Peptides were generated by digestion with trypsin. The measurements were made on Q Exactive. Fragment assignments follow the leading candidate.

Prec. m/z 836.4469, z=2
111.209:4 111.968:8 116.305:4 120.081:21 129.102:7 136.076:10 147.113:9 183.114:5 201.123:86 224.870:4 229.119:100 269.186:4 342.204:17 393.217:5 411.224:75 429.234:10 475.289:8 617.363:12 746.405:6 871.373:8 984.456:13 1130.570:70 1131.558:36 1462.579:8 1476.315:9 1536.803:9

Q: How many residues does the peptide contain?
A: Residues: 16.

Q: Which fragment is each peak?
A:
- y1 +K, 147.113
- y4 +SQL, 475.289
- y6 +AA, 617.363
- y7 +E, 746.405
- y11, 1130.570
- b2 +DL, 229.119
- b3 +I, 342.204
- b4 +S, 429.234
- y1-H2O, 129.102
- b4-H2O, 411.224
- a2, 201.123

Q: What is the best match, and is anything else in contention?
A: DLISIPSAEEAASQLK [99%]

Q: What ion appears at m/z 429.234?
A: That peak, m/z 429.234, is b4: the first 4 residues (DLIS), charge 1+.